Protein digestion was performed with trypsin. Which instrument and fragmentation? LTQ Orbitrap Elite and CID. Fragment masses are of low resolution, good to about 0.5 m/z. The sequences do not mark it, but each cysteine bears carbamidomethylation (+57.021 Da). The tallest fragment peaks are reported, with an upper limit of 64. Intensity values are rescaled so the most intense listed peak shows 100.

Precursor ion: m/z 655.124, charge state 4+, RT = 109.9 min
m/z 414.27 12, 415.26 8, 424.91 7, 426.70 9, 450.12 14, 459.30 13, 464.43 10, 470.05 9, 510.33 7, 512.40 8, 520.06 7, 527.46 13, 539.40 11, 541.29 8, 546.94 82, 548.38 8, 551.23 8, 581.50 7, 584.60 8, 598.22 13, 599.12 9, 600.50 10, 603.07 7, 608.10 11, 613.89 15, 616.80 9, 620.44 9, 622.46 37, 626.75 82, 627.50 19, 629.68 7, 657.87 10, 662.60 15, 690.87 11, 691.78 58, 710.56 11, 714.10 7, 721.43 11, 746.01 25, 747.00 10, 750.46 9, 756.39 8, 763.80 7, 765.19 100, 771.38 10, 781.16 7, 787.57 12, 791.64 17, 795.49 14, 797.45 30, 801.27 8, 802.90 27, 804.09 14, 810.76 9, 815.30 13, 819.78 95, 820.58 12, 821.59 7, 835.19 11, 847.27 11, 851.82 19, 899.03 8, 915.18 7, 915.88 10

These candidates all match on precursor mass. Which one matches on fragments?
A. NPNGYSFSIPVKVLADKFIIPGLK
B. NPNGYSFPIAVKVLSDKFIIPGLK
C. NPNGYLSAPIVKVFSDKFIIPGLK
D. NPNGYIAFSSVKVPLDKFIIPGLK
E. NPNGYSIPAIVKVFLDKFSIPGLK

A, i.e. NPNGYSFSIPVKVLADKFIIPGLK.

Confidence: near certain, 99%
Annotated peaks: y(4) (414.27); y(5) (527.46); y(7) (787.57); y(13)++ (721.43); y(14)++ (771.38); y(15)++ (819.78); y(15)+++ (546.94); y(19)+++ (691.78); y(21)+++ (765.19); y(5)-NH3 (510.33); y(6)-H2O (622.46)